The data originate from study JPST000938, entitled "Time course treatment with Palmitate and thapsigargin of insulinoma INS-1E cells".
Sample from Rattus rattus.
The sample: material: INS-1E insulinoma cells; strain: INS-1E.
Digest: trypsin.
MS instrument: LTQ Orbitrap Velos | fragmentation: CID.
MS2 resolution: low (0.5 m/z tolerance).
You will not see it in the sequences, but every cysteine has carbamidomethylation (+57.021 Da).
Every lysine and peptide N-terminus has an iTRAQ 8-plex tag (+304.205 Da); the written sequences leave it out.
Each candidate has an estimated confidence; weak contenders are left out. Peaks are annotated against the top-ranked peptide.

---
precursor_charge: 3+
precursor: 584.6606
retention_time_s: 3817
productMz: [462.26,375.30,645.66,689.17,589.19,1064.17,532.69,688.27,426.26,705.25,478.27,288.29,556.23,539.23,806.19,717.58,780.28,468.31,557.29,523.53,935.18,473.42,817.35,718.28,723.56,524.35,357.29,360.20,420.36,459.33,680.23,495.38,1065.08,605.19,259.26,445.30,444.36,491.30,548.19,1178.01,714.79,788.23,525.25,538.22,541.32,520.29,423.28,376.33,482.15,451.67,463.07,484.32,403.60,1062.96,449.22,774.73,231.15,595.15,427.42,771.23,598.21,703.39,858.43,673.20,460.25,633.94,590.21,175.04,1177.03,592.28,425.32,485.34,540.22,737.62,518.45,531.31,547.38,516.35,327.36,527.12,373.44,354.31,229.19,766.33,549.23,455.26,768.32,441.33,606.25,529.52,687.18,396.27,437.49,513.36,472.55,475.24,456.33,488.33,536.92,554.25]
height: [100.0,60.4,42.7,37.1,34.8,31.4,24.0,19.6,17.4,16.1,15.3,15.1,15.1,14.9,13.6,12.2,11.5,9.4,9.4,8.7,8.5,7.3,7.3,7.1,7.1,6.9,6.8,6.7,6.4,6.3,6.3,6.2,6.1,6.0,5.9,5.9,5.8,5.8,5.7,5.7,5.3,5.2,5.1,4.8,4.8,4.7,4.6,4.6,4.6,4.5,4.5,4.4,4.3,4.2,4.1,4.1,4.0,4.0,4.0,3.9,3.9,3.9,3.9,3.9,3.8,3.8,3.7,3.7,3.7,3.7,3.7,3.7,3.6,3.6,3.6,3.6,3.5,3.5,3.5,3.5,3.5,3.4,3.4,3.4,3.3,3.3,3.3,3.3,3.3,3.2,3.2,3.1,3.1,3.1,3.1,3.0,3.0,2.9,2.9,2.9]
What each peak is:
y4	462.26
y3	375.30
b9^2	645.66
b10^2 or y12^2	689.17
b8^2	589.19
b7	1064.17
b7^2	532.69
y6	688.27
b4	705.25
y5^2 or y2	288.29
b5	806.19
b12-H2O^2	780.28
b6^2	468.31
b6	935.18
y7	817.35
b7 M+1	1065.08
y3 M+1	376.33
y1	175.04
b3	592.28
Likeliest peptide: ADTLTEEILSSIR
Assignment confidence: almost certain, 99%
Monoisotopic mass: 1750.9619 Da
Error: -1.1 ppm
Intensity explained: 52%
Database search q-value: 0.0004
From protein: Crystallin beta-gamma domain containing 3 (Crybg3, M0RDY6)
Observed mass: 1750.960 Da
Order not shown by the fragments: A1-T3, S11-I12